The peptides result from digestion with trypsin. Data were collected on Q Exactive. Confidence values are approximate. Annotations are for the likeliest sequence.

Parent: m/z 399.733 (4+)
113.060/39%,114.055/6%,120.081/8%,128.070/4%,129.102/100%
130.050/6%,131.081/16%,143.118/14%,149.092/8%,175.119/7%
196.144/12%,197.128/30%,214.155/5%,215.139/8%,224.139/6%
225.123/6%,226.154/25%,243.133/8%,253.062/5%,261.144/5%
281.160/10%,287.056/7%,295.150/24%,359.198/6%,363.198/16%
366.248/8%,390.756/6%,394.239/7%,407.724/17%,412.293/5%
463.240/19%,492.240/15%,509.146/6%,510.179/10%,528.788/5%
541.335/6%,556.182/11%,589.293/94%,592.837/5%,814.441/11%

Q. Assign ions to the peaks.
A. 175.119 y1+; 214.155 a2+; 215.139 internal-LE-CO; 224.139 b2-H2O+; 225.123 b2-NH3+; 226.154 internal-PK; 243.133 internal-LE; 281.160 b3-H2O+; 295.150 y5++; 359.198 y6++; 363.198 y3+; 407.724 y7++; 412.293 internal-LGLK; 463.240 y8-H2O++; 492.240 y4+; 528.788 y9++; 589.293 y5+; 592.837 y10++; 814.441 y7+

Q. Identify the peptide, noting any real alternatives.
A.
- QLGLKLEPKPESTR (confidence 0.99)